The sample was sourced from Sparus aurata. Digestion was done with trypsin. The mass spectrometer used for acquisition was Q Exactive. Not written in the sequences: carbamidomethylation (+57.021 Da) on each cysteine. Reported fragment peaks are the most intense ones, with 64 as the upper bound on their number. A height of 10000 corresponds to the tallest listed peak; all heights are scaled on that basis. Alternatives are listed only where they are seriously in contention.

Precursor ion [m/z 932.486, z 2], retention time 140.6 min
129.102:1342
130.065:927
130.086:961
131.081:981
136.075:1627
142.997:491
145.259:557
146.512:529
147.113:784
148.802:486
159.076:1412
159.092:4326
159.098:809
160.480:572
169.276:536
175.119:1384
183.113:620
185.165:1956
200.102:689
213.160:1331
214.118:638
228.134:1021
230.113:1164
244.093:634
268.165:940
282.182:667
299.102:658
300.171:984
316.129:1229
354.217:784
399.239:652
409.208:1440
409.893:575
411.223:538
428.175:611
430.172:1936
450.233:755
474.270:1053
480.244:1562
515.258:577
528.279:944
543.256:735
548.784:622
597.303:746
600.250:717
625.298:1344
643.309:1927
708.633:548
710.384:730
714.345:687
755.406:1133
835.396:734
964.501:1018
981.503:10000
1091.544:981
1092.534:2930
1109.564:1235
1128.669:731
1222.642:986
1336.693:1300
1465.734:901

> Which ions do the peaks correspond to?
147.11 = y1 +K, 409.21 = y3 +FD, 480.24 = y4 +A, 643.31 = y5 +Y, 714.35 = y6 +A, 981.50 = y9 +PGL, 1109.56 = y10 +Q, 1222.64 = y11 +I, 1336.69 = y12 +N, 1465.73 = y13 +E, 213.16 = b2 +VL, 399.24 = b3 +W, 528.28 = b4 +E, 755.41 = b6 +NI, 129.10 = y1-H2O, 130.09 = y1-NH3, 1091.54 = y10-H2O, 1092.53 = y10-NH3, 625.30 = b5-NH3, 185.17 = a2, 228.13 = internal NI, 244.09 = internal EN, 268.17 = internal PGL, 300.17 = internal LW, 316.13 = internal WE, 430.17 = internal WEN, 543.26 = internal LWEN, 136.08 = Imm-Y, 159.09 = Imm-W

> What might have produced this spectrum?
{"VLWENIQPGLAYAFDK": "firm, 99%"}

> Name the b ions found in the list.
b2, b3, b4 and b6.

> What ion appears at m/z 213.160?
It is b2 at m/z 213.160: the first 2 residues (VL), charge 1+.